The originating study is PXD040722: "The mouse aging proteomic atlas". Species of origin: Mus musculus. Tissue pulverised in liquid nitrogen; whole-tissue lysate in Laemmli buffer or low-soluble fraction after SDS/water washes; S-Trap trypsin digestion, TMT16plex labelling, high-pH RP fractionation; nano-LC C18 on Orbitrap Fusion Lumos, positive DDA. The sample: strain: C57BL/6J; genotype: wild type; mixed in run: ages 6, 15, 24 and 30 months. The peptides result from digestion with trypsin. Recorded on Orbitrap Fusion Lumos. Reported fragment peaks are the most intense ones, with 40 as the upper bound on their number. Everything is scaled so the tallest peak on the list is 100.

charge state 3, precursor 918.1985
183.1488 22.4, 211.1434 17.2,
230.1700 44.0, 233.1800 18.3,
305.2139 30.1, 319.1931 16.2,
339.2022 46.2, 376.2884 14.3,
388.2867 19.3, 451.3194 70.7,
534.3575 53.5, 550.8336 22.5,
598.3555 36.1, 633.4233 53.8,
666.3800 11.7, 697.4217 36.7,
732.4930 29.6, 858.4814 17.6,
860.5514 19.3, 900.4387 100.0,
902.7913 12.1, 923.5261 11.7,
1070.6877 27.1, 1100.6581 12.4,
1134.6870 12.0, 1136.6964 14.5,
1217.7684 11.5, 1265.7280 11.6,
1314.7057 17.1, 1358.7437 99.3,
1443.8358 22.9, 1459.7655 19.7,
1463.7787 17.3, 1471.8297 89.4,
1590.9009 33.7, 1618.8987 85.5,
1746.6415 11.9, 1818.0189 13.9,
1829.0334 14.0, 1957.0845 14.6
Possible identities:
1. [+304.2071]-TFK[+304.2071]DEELFPLQVVM[+15.9949]K[+304.2071] (99%)
PTMs: a TMTpro tag on the N-terminus, a TMTpro tag on K3, oxidation on M14 and a TMTpro tag on K15 | Chemical formula: C109[13C]21H209N21[15N]6O34S | Monoisotopic mass: 2751.5703 Da | Precursor error: +1.2 ppm | Share of listed intensity explained: 70% | Source protein: WASH complex subunit 4 (Washc4, Q3UMB9) | Protein positions: 571-585 | Protein's organism: Mus musculus
Fragment matches: b6 at 1358.74, b7 at 1471.83, b8 at 1618.90, y1 at 451.32, y3-CH4SO at 633.42, y2-CH4SO at 534.36, int(PLQ) at 339.20, y3 at 697.42, y2 at 598.36, a8 at 1590.90, whole tag at 305.21, y4-CH4SO at 732.49, y7-CH4SO at 1070.69, a7 at 1443.84, b4²⁺ at 550.83, int(PL-CO) at 183.15, y5-CH4SO at 860.55, b9²⁺ at 858.48, int(PL) at 211.14, b11 at 1957.08, b10 at 1829.03, b4 at 1100.66, y7 at 1134.69